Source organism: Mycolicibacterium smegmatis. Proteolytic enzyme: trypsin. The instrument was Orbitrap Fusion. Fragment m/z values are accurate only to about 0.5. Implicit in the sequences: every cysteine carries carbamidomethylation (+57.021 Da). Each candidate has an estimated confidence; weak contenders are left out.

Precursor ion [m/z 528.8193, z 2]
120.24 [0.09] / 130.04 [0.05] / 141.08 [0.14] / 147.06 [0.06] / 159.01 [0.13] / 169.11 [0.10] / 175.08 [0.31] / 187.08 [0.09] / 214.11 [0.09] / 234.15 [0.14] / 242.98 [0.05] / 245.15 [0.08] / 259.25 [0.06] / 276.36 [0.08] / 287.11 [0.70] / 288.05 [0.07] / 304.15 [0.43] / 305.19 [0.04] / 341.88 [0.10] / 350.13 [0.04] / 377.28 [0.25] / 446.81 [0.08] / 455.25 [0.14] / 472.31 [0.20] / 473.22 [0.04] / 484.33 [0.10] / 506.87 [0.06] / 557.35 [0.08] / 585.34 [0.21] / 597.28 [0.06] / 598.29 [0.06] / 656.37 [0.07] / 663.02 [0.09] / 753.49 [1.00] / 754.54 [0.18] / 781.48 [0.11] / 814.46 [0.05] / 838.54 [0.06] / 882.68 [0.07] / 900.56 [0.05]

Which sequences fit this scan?
1) FRPALPVTR - 99%

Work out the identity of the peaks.
y7 753.49 | b2-NH3 287.11 | b2 304.15 | y1 175.08 | y7^2+ 377.28 | y5 or b5 585.34 | y4 or b4 472.31 | y7 13C 754.54 | b7 781.48 | b6^2+ 341.88 | y2 or a2 276.36 | a5 557.35 | b8 882.68 | y6 656.37 | y2-NH3 259.25

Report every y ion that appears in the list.
y1, y6 and y7.

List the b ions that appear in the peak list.
b2, b6, b7 and b8.